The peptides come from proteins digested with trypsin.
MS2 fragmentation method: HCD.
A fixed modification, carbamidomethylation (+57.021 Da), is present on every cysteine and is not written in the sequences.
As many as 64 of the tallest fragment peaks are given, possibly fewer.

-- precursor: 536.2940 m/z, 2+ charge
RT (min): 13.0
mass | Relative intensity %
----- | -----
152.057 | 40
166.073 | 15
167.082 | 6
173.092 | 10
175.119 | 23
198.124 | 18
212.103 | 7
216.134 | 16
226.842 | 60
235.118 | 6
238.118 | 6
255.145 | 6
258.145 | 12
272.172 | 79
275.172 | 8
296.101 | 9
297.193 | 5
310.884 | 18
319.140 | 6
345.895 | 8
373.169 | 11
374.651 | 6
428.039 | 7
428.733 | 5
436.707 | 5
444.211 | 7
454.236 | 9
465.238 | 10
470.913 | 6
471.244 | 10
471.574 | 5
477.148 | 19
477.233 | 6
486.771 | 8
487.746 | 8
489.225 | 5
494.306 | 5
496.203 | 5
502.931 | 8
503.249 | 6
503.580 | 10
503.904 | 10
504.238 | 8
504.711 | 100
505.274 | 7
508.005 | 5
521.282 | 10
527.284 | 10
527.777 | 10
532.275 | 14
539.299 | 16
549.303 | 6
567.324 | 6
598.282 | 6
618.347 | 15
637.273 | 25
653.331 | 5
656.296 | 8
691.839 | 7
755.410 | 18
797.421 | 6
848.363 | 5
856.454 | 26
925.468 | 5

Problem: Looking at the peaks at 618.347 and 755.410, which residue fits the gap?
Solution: The residue matching the gap of 137.063 is histidine (H), residue mass 137.059.

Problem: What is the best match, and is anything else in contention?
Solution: SKTHLTEQK (confidence 0.99)

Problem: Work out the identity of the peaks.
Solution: y_2 (275.172); y_5 (618.347); y_6 (755.410); y_7 (856.454); y_7²⁺ (428.733); b_2 (216.134); b_4 (454.236); b_5 (567.324); b_7 (797.421); b_8 (925.468); y_2-NH3 (258.145); b_2-H2O (198.124); precursor-H2O²⁺ (527.284); precursor-NH3²⁺ (527.777)